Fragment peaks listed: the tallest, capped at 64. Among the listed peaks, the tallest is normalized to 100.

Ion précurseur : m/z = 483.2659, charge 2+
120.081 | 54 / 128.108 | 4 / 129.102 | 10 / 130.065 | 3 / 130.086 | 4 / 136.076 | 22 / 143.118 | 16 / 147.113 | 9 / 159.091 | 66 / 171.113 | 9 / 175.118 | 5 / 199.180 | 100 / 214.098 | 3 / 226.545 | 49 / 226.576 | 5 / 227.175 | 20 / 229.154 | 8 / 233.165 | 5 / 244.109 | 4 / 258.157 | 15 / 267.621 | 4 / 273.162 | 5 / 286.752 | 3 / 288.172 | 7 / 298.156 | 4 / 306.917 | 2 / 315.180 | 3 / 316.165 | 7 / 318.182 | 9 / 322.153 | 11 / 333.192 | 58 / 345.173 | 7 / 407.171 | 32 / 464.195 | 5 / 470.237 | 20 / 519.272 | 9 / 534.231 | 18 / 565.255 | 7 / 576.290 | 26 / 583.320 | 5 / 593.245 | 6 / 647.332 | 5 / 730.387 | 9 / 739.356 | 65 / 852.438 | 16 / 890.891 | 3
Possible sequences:
1. IIYGWWK [99%]
Mods: none | Molecular formula: C51H68N10O9 | Intensity explained: 59% | From protein: Glucose-1-phosphate thymidylyltransferase (CBS1_06870, A0ABX5QT57) | Location: 214-220 | Observed mass: 964.517 Da | Specificity: one end was not made by the enzyme
Marked peaks:
129.102 → y1-H2O
130.086 → y1-NH3
136.076 → immonium Y
147.113 → y1
159.091 → immonium W
199.180 → a2
227.175 → b2
244.109 → int(GW)
315.180 → y2-H2O
316.165 → y2-NH3
333.192 → y2
407.171 → int(YGW)
519.272 → y3
576.290 → y4
739.356 → y5
852.438 → y6

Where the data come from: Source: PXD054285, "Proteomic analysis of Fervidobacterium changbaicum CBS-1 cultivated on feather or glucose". organism=Fervidobacterium changbaicum. Sample details: strain: CBS-1; genome: CP026721. Cleaved with trypsin. Which instrument? Orbitrap Exploris 480.